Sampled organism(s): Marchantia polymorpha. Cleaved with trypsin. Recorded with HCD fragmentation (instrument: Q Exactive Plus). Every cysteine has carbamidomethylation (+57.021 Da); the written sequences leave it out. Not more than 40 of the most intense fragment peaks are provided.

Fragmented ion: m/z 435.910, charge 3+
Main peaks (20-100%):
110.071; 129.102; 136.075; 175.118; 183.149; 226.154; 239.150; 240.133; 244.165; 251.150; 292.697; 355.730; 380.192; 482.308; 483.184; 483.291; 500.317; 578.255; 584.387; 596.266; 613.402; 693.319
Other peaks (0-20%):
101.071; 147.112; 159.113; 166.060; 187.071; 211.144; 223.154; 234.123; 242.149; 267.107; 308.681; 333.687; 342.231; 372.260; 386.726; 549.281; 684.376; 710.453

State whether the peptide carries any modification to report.
None to report.

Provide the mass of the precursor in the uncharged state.
1304.708 Da [(m/z − 1.00728) × 3].

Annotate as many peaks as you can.
147.11: y1 +K | 244.17: y2 +P | 372.26: y3 +K | 500.32: y4 +Q | 613.40: y5 +L | 710.45: y6 +P | 355.73: y6++ | 251.15: b2 +LH | 380.19: b3 +E | 596.27: b5 +TD | 693.32: b6 +P | 129.10: y1-H2O | 226.15: y2-H2O | 482.31: y4-H2O | 483.29: y4-NH3 | 242.15: y4-NH3++ | 578.26: b5-H2O | 223.15: a2 | 183.15: internal PL-CO | 211.14: internal PL | 267.11: internal HE | 483.18: internal HETD | 101.07: Q immonium | 110.07: H immonium

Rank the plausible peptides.
LHETDPLQKPK
Confidence: firm

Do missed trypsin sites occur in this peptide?
No site was missed.

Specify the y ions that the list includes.
y1, y2, y3, y4, y5 and y6.